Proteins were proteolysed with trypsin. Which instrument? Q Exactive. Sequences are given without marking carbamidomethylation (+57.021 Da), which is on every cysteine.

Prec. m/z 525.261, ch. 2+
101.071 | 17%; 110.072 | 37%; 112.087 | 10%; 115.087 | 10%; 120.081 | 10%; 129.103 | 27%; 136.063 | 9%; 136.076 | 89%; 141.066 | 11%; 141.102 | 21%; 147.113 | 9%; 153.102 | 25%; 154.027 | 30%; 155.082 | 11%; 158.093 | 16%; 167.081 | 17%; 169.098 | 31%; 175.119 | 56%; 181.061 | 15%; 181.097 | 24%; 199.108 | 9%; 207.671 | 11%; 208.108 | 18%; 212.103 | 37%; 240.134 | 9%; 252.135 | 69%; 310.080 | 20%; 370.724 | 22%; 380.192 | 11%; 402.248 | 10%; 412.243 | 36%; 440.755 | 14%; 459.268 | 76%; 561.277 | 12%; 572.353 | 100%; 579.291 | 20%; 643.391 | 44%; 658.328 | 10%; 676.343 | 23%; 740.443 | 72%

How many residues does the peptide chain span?
Peptide length = 11 residues.

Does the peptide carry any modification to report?
Yes, it carries phosphorylation on T3.

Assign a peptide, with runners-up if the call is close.
AGT[Phospho]PALGGGLR [99%]

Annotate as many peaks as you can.
ion	m/z
y6	572.353
y5	459.268
y8	740.443
y1	175.119
y7	643.391
b3-H3PO4	212.103
y9-H3PO4++	412.243
int PA	169.098
y8++	370.724
int PA-CO	141.102
b3	310.080
a2	101.071
y1-NH3	158.093
y10-H3PO4++	440.755
b5-H3PO4	380.192
imm(R-NH3)	112.087
y4	402.248

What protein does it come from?
Rrn9 domain-containing protein (NCU00926, Q7SFC1), residues 639 to 649.

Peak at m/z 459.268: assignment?
At m/z 459.268: y5, corresponding to the last 5 residues (GGGLR), charge 1+.